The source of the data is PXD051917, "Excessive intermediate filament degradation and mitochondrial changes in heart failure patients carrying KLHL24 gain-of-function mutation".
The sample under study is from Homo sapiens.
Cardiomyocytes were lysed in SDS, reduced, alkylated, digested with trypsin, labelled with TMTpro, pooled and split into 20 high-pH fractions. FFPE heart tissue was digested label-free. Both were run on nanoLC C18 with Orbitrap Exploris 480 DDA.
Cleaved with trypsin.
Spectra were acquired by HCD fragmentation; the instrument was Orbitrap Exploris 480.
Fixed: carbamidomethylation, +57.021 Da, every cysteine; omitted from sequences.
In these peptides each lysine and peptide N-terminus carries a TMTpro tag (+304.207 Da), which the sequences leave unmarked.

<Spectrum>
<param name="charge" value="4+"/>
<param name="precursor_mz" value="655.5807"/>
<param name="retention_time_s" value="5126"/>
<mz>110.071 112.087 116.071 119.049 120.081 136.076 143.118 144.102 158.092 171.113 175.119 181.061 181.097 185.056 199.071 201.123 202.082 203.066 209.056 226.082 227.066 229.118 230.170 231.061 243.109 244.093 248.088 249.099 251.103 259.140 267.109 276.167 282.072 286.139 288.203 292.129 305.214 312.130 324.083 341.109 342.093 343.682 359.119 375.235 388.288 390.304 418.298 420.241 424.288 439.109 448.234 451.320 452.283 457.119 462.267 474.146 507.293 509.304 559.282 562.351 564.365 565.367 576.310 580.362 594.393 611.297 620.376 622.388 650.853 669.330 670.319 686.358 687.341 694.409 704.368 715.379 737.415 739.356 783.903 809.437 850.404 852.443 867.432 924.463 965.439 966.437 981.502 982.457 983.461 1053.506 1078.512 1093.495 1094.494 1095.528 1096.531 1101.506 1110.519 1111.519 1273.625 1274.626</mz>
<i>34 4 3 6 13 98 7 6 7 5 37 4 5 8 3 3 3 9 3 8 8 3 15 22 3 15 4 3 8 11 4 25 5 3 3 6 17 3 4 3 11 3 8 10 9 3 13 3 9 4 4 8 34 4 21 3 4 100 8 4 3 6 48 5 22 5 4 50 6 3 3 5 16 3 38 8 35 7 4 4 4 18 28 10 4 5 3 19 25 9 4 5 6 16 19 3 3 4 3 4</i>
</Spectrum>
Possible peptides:
  LFEDDEHEKEQYCIR	99%
Mods: only the fixed ones; Molecular formula: C102[13C]14H177N25[15N]4O37S; Error: +0.2 ppm; Bonds covered: 13 of 14; Measured neutral mass: 2618.294 Da
Annotated peaks:
136.076	immonium Y
175.119	y1
110.071	immonium H
305.214	intact tag
418.298	b1
120.081	immonium F
924.463	b5
1053.506	b6
715.379	y8++
739.356	y5
158.092	y1-NH3
650.853	y7++
565.367	b2
611.297	y4
112.087	immonium R-NH3
809.437	b4
448.234	y3
783.903	y9++
694.409	b3
288.203	y2
1101.506	y14++
390.304	a1
Apparently also in the isolation window: FGIDDQDYQNSVTR/3 at m/z 654.66, with y2 276.167, y3 375.235, y4 462.267, b2 509.304, y5 576.310, b3 622.388, y6 704.368, b4 737.415, b5 852.443, y7 867.432, y8 982.457, b7 1095.528, y9 1110.519